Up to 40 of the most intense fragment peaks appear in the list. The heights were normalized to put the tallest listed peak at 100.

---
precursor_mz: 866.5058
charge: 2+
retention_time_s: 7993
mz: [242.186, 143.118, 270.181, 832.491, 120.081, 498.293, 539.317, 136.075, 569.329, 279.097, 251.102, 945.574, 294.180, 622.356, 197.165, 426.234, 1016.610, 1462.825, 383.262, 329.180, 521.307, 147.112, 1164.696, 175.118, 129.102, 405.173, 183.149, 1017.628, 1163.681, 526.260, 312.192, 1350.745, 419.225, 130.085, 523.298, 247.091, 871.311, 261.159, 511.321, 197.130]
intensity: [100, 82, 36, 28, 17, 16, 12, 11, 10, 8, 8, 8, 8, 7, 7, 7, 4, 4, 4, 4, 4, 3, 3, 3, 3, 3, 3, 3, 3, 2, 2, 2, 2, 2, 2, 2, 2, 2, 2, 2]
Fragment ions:
147.112  y1 +K
294.180  y2 +F
521.307  y4 +NL
622.356  y5 +T
832.491  y7 +PL
945.574  y8 +L
1016.610  y9 +A
1163.681  y10 +F
1462.825  y13 +LDA
270.181  b2 +(+57.02)-LV
383.262  b3 +L
498.293  b4 +D
569.329  b5 +A
129.102  y1-H2O
130.085  y1-NH3
143.118  a1
242.186  a2
261.159  internal LF
312.192  internal PLT
329.180  internal LTN
405.173  internal DAFA
426.234  internal PLTN
539.317  internal PLTNL
120.081  imm F
Ranked matches:
1. (+57.02)-LVLDAFALPLTNLFK [favoured, 75%]
2. something unlisted [outside chance, 25%]
Precursor neutral mass: 1730.997 Da

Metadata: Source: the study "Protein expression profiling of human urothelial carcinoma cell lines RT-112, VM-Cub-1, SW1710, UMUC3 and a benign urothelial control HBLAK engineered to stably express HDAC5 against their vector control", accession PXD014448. Sampled organism(s): Homo sapiens. The digestion used trypsin. Spectra from Q Exactive, fragmentation method HCD.